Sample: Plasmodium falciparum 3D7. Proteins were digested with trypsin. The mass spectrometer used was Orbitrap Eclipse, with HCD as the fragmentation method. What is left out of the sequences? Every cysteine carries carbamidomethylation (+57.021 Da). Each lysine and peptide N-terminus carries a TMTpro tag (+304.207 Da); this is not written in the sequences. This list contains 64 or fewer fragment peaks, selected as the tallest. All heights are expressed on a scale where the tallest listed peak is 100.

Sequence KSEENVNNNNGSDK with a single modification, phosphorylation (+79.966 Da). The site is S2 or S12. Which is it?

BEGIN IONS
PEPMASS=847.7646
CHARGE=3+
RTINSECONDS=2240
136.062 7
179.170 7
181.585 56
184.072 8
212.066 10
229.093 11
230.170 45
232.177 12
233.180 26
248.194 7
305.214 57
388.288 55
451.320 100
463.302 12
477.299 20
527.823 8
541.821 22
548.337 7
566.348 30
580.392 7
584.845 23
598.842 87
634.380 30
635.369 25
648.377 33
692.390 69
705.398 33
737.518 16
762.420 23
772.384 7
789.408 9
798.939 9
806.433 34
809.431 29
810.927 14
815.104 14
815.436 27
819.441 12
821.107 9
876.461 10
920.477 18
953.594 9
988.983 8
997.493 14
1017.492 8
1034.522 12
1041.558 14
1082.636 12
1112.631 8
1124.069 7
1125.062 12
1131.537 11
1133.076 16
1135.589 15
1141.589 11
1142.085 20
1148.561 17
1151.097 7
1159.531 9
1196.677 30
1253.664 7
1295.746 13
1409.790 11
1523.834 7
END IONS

The assignment to S12 agrees with b5²⁺ at 598.842, b6²⁺ at 648.377 and b7²⁺ at 705.398, while the assignment to S2 does not. The site is S12, and the peptide is written KSEENVNNNNGS(+79.97)DK.

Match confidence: very high, 99%
Peak labels: 229.093 int NN | 305.214 tag ion | 451.320 y1 | 477.299 b3²⁺ | 541.821 b4²⁺ | 548.337 y2-H2O | 566.348 y2 | 598.842 b5²⁺ | 635.369 y3-H3PO4 | 648.377 b6²⁺ | 692.390 y4-H3PO4 | 705.398 b7²⁺ | 737.518 b1 | 762.420 b8²⁺ | 806.433 y5-H3PO4 | 810.927 b9-NH3²⁺ | 815.104 p-H3PO4³⁺ | 815.436 p-H3PO4³⁺ M+1 | 819.441 b9²⁺ | 876.461 b10²⁺ | 920.477 y6-H3PO4 | 953.594 b3 | 1034.522 y7-H3PO4 | 1082.636 b4 | 1148.561 y8-H3PO4 | 1196.677 b5 | 1295.746 b6 | 1409.790 b7 | 1523.834 b8